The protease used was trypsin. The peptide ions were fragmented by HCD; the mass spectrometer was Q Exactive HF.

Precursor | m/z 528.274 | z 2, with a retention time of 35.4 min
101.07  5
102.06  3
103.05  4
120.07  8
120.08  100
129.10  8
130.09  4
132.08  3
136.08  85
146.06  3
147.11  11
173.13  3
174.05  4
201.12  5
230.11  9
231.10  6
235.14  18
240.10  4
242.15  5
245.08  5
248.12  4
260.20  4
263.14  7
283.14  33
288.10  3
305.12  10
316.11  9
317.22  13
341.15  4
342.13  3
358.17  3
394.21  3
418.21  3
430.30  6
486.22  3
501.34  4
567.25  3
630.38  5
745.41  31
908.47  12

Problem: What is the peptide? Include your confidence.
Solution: FYDEALGLK
Estimated probability: 0.99

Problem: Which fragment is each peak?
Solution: [(102.06, "immonium E"), (120.08, "immonium F"), (129.10, "y1-H2O"), (130.09, "y1-NH3"), (136.08, "immonium Y"), (147.11, "y1"), (242.15, "int(ALG)"), (245.08, "int(DE)"), (260.20, "y2"), (283.14, "a2"), (316.11, "int(DEA)"), (317.22, "y3"), (430.30, "y4"), (501.34, "y5"), (630.38, "y6"), (745.41, "y7"), (908.47, "y8")]